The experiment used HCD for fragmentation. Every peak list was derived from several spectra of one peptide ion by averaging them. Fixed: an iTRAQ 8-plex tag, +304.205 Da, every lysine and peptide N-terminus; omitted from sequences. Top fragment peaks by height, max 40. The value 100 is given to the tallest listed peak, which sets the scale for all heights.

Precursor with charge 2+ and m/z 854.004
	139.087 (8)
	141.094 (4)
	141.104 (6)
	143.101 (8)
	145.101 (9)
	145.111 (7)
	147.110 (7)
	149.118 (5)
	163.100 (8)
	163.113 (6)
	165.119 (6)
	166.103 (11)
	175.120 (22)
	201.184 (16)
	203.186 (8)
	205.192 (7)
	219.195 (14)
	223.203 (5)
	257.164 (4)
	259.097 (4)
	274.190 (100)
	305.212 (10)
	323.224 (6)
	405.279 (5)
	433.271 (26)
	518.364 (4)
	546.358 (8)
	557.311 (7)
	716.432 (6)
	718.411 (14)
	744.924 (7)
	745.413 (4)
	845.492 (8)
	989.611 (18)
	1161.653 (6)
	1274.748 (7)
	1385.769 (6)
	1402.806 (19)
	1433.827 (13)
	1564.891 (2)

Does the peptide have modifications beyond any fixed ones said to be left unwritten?
Negative.

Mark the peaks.
175.120 (y1), 257.164 (y2-NH3), 274.190 (y2), 305.212 (intact tag), 405.279 (a1), 433.271 (b1), 518.364 (a2), 546.358 (b2), 557.311 (y5), 716.432 (int. DKPA), 718.411 (b4), 845.492 (precursor-NH3++), 989.611 (y6), 1161.653 (y8), 1274.748 (y9), 1433.827 (b8)

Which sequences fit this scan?
- QLGDKPADVR (prob. 0.99)

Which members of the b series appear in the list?
b1, b2, b4 and b8.

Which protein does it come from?
Phosphoribosylformylglycinamidine synthase (purL, P15254), residues 849 to 858.

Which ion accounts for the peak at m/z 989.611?
The signal at m/z 989.611 corresponds to y6, namely the last 6 residues (KPADVR), charge 1+.

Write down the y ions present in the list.
y1, y2, y5, y6, y8 and y9.